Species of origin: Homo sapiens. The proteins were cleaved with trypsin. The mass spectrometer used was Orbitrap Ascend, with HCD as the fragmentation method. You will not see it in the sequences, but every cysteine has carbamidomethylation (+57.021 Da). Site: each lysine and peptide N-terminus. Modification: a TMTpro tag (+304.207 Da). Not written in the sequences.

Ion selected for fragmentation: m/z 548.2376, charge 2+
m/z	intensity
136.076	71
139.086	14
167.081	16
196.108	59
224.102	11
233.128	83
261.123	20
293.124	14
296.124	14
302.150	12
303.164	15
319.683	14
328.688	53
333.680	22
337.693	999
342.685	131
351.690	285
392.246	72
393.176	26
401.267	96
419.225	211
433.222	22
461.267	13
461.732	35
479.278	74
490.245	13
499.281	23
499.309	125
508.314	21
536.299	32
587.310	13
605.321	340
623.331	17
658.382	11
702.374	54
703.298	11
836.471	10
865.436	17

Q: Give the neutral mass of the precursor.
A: 1094.461 Da = 2 × (m/z − 1.00728).

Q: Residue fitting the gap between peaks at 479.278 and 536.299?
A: A residue mass of 57.021, that of glycine (G), matches the observed gap of 57.021.

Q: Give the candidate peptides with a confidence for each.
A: SSGS[Phospho]PYGG
How sure: secure
Runners-up: n/a

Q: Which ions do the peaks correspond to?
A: 136.08 -> Y immonium, 296.12 -> y3, 392.25 -> b1, 393.18 -> y4, 461.27 -> b2-H2O, 479.28 -> b2, 536.30 -> b3, 605.32 -> b4-H3PO4, 702.37 -> b5-H3PO4, 703.30 -> b4, 865.44 -> b6-H3PO4

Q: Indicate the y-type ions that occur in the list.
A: y3 and y4.

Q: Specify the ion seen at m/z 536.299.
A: m/z 536.299, ion b3, the first 3 residues (SSG), charge 1+.

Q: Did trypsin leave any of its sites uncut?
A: The peptide contains none.

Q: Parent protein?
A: Heterogeneous nuclear ribonucleoprotein A3 (HNRNPA3, P51991), residues 355 to 362.